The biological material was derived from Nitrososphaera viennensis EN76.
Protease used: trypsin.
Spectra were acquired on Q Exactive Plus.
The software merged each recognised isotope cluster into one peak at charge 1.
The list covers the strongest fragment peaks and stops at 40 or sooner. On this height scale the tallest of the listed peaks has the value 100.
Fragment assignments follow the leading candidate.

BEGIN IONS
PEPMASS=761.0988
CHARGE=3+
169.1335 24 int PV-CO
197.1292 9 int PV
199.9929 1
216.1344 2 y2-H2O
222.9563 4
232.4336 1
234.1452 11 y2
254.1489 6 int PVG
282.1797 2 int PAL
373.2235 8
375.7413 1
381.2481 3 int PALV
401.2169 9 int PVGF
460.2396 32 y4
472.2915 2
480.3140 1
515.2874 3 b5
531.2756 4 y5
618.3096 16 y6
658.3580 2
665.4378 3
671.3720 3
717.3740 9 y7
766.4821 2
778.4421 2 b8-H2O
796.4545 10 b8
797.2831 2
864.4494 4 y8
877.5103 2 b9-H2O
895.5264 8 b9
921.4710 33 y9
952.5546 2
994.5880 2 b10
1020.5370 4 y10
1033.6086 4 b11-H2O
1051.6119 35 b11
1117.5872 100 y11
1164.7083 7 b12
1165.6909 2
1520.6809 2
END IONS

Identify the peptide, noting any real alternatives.
EGVTKPALVVGIPVGFVSAPESK, probability 0.99